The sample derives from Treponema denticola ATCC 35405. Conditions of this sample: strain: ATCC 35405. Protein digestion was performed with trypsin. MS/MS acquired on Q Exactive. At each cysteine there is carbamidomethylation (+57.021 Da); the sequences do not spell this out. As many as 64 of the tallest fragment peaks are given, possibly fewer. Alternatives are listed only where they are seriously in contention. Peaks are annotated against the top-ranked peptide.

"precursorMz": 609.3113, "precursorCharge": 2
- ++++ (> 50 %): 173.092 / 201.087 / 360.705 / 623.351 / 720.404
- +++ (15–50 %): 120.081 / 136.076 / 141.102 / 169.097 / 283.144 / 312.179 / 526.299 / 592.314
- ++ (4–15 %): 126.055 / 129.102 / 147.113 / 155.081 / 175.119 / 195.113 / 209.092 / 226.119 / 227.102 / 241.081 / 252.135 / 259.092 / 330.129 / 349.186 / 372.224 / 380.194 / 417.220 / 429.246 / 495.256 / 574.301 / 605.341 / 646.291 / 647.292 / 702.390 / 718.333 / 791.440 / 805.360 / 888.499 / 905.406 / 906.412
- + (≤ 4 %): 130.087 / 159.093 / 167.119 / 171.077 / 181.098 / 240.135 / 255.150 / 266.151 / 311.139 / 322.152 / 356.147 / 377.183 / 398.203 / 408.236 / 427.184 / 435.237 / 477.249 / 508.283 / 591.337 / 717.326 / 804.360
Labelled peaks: 147.113 is y_1 +K, 372.224 is y_3 +PQ, 429.246 is y_4 +G, 526.299 is y_5 +P, 623.351 is y_6 +P, 312.179 is y_6++, 720.404 is y_7 +P, 360.705 is y_7++, 791.440 is y_8 +A, 888.499 is y_9 +P, 201.087 is b_2 +AE, 330.129 is b_3 +E, 427.184 is b_4 +P, 129.102 is y_1-H2O, 130.087 is y_1-NH3, 173.092 is a_2, 141.102 is internal PA-CO, 155.081 is internal PG, 167.119 is internal PP-CO, 169.097 is internal PA, 195.113 is internal PP, 209.092 is internal EP-H2O, 226.119 is internal PQ, 227.102 is internal EP, 241.081 is internal EE-H2O, 252.135 is internal PPG, 259.092 is internal EE, 266.151 is internal PAP, 349.186 is internal PPPG, 356.147 is internal EEP, 380.194 is internal PGPQ, 477.249 is internal PPGPQ, 574.301 is internal PPPGPQ
First choice: AEEPAPPPGPQK
How sure: 0.99
PTMs: none; Calculated mass: 1216.6088 Da; Intensity explained: 71%; Cleavages seen: 9 of 11; From protein: Surface antigen, putative (TDE_2735, Q73J41); Residues: 32-43; Measured neutral mass: 1216.608 Da; Order taken from the database: A1-E2, P10-Q11
Apparently also in the isolation window: FYTSAGGDNQR (2+, m/z 608.27): 175.119 is y_1, 311.139 is b_2, 417.220 is y_3, 646.291 is y_6, 717.326 is y_7, 804.360 is y_8, 905.406 is y_9